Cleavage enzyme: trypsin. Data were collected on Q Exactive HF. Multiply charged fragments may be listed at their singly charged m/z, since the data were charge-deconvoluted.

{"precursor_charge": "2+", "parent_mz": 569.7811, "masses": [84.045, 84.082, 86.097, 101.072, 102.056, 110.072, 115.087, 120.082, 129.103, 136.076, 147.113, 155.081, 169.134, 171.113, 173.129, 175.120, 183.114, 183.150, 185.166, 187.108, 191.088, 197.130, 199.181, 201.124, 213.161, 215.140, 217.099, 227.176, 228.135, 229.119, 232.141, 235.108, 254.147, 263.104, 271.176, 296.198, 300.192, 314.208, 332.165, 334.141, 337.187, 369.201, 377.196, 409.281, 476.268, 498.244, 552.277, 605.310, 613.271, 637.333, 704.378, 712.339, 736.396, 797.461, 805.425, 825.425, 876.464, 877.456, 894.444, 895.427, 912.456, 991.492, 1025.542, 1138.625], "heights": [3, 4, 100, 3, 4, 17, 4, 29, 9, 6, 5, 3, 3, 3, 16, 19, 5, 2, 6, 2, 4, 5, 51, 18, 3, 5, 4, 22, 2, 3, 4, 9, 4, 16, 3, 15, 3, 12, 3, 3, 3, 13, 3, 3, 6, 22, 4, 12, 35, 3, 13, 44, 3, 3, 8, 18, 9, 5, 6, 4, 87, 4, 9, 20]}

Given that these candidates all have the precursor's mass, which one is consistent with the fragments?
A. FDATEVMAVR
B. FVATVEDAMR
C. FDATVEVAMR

Option C. b and y ions matched in the spectrum: 8 for A, 3 for B and 10 for C.

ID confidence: confident, 99%
Annotation: immonium E-H2O = 84.045, immonium E = 102.056, immonium F = 120.082, y1 = 175.120, a2 = 235.108, b2 = 263.104, b3 = 334.141, y3 = 377.196, y4 = 476.268, y5 = 605.310, y6 = 704.378, y7 = 805.425, y8 = 876.464, y9 = 991.492